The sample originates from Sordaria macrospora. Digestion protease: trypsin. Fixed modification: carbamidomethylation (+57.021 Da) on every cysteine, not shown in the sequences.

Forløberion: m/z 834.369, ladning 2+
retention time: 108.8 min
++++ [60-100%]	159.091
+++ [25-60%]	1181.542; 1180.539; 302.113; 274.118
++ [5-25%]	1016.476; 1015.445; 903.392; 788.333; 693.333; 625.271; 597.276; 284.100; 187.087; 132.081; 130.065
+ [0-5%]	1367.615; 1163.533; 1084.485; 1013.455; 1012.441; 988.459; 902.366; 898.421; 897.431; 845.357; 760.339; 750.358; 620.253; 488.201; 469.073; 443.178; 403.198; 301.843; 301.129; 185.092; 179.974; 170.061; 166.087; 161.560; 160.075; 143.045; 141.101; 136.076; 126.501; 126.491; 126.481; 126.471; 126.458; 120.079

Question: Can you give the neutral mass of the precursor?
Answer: Neutral mass = 2 × (m/z − 1.00728) = 1666.723 Da.

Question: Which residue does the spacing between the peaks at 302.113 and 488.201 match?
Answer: The spacing comes out at 186.088. That corresponds to tryptophan (W), residue mass 186.079.

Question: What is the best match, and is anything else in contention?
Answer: DWWPADFGHYGGLF
Probability: 98%

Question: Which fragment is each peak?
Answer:
- imm. F, 120.079
- imm. Y, 136.076
- imm. W, 159.091
- y1, 166.087
- a2, 274.118
- b2-H2O, 284.100
- HY internal, 301.129
- b2, 302.113
- b3, 488.201
- PADFGH internal, 625.271
- y6, 693.333
- y7, 750.358
- y8, 897.431
- y9, 1012.441
- y11, 1180.539
- y11 iso1, 1181.542